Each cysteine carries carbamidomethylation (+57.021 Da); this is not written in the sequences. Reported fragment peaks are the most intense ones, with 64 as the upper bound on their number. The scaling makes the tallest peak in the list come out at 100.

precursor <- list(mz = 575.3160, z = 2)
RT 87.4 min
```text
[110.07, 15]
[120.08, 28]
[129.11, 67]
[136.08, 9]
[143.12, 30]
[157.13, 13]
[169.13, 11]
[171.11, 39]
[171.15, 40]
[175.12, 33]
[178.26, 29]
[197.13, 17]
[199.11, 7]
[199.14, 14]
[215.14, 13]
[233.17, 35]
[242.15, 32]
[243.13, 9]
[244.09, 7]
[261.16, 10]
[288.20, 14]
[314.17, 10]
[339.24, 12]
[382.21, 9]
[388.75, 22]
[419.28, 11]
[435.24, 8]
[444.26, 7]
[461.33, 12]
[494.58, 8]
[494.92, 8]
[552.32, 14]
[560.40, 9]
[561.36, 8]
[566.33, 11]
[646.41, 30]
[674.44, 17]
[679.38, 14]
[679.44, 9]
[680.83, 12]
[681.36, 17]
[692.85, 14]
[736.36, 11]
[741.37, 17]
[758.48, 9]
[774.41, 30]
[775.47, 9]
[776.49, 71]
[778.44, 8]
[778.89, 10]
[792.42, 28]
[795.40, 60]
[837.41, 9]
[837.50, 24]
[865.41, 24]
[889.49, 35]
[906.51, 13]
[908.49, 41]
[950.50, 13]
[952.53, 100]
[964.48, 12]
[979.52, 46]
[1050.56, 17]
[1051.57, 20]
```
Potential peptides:
1. VAALNETYLR	secure, 99%
Modifications: none
Chemical formula: C51H84N14O16
Precursor mass error: -1.3 ppm
Explained intensity: 28%
Cleavages seen: 8 of 9
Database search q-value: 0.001
Organism: Rhizobium etli
Observed mass: 1148.617 Da
Order taken from the database: T7-Y8
Fragment annotation: 136.08: imm Y, 143.12: a2, 171.11: b2, 175.12: y1, 242.15: b3, 288.20: y2, 552.32: y4, 681.36: y5, 795.40: y6, 908.49: y7, 979.52: y8, 1050.56: y9, 1051.57: y9 isotope

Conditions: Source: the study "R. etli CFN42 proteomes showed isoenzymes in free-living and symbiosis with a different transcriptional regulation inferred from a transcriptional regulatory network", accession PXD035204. Biological source: Rhizobium etli CFN 42. Recorded for this sample: strain: CFN42; material: free-living cells; setting: free-living culture; time: 6 h growth; medium: minimal medium with ammonium chloride and succinate. The peptides come from proteins digested with trypsin. Instrument used: LTQ. Fragmentation used: HCD.